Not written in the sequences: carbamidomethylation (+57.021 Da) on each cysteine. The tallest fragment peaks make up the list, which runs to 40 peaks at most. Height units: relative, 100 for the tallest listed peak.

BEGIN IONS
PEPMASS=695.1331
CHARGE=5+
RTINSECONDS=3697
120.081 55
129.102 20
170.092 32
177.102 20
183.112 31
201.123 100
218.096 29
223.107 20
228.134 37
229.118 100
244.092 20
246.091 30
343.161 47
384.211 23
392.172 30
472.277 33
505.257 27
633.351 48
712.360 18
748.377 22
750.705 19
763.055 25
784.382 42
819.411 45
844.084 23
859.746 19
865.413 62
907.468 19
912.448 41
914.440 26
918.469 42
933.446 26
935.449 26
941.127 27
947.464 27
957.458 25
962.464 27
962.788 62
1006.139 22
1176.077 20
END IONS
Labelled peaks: 392.172 [y3 +GCR] | 505.257 [y4 +L] | 633.351 [y5 +K] | 748.377 [y6 +D] | 819.411 [y7 +A] | 947.464 [y8 +Q] | 712.360 [y18³⁺] | 750.705 [y19³⁺ +D] | 1176.077 [y20²⁺ +T] | 784.382 [y20³⁺] | 865.413 [y22³⁺ +NE] | 914.440 [y23³⁺ +F] | 933.446 [y24³⁺ +G] | 962.464 [y25³⁺ +S] | 1006.139 [y26³⁺ +M] | 229.118 [b2 +ID] | 201.123 [a2] | 218.096 [internal-NM-CO] | 228.134 [internal-IN] | 244.092 [internal-NE] | 246.091 [internal-NM] | 343.161 [internal-DIN] | 120.081 [imm F]
Top candidate: IDINMSGFNETDDLKRAESM[Oxidation]LQQADKLGCR
Assignment confidence: very likely
Could also be: IDINM[Oxidation]SGFNETDDLKRAESMLQQADKLGCR - long shot
Mods: oxidation on M20 | Monoisotopic mass: 3470.6228 Da | Share of listed intensity explained: 64% | Bond coverage: 15 of 29 | From protein: Plastin-3 (PLS3, P13797) | Location: 321-350 | Taxon: Homo sapiens | Observed mass: 3470.629 Da | Residues the ladder does not order: I1-D2, I3-N4, N9-E10, D13-Q22, G28-R30

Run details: Organism: Homo sapiens. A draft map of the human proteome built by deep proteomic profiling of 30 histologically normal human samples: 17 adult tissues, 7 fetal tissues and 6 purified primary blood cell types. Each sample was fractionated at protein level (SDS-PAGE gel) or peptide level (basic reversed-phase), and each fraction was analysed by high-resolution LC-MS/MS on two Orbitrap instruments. Sample conditions: clinical group: histologically normal; time: fetal; material: ovary; extract: basic reversed-phase peptide fractionation; method: basic reversed-phase fractionation, LTQ Orbitrap Elite; fraction: 20. Digestion enzyme: trypsin. The fragments were produced by HCD.